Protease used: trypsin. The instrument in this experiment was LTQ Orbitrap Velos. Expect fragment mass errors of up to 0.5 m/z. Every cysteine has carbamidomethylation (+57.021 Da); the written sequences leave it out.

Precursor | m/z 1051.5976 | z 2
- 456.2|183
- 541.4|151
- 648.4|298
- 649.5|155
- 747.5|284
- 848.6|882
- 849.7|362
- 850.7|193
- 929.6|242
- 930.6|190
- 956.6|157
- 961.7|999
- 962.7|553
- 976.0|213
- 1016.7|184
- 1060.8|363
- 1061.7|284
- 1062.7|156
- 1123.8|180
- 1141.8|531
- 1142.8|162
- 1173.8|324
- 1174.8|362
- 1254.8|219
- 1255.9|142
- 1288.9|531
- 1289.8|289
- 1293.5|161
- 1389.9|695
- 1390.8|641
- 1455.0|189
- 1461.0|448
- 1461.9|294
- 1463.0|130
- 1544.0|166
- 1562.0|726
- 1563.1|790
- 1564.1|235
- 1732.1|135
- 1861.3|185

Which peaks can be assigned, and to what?
541.4 b(5)
648.4 y(5)
649.5 y(5) isotope
747.5 y(6)
848.6 y(7)
849.7 y(7) isotope
929.6 b(9)
961.7 y(8)
962.7 y(8) isotope
1060.8 y(9)
1061.7 y(9) isotope
1123.8 b(11)-H2O
1141.8 b(11)
1142.8 b(11) isotope
1173.8 y(10)
1254.8 b(12)
1255.9 b(12) isotope
1288.9 y(11)
1289.8 y(11) isotope
1389.9 y(12)
1390.8 y(12) isotope
1455.0 b(14)
1461.0 y(13)
1461.9 y(13) isotope
1544.0 y(14)-H2O
1562.0 y(14)
1563.1 y(14) isotope
1732.1 y(16)

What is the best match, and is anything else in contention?
LKEGITATDLVLTVTQMLR
Reliability: 99%

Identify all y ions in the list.
y5, y6, y7, y8, y9, y10, y11, y12, y13, y14 and y16.

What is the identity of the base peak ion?
m/z 961.7 is labelled y(8), which refers to the last 8 residues (LTVTQMLR), charge 1+.